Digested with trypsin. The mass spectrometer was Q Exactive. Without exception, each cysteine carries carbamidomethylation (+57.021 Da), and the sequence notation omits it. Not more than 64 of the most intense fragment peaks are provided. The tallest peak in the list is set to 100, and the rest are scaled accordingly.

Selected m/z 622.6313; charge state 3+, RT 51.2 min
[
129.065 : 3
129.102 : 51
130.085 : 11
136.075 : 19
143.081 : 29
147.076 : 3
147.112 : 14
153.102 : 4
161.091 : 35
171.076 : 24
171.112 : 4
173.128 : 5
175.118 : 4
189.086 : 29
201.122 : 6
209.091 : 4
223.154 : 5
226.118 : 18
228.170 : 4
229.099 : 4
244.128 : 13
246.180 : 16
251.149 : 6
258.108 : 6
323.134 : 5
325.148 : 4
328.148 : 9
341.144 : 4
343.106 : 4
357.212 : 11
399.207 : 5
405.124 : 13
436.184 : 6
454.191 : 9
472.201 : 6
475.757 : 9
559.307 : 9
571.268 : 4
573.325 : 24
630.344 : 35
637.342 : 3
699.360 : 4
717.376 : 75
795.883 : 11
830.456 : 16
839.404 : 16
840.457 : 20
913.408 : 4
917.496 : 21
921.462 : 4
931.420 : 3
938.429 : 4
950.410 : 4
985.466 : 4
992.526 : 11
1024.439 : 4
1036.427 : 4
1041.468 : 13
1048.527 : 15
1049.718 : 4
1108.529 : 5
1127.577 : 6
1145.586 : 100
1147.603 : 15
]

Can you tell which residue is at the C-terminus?
K = lysine.

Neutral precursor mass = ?
Taking the proton mass 1.00728 off the m/z and then multiplying by 3 gives 1864.872 Da.

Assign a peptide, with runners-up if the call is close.
STSSDDKPMSISGPTEVK
Reliability: 0.99

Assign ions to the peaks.
1145.586 y11, 717.376 y7, 129.102 y1-H2O, 630.344 y6, 161.091 a2, 189.086 b2, 171.076 b2-H2O, 573.325 y5, 917.496 y9, 839.404 y16^2, 246.180 y2, 830.456 y8, 1048.527 y10, 147.112 y1, 405.124 internal SSDD, 244.128 internal DK, 795.883 y15^2, 130.085 y1-NH3, 357.212 y3-H2O, 328.148 internal PTE, 201.122 internal SI, 1127.577 y11-H2O, 258.108 b3-H2O, 173.128 internal SI-CO, 1036.427 b10, 229.099 internal PM, 699.360 y7-H2O, 228.170 y2-H2O, 637.342 y12^2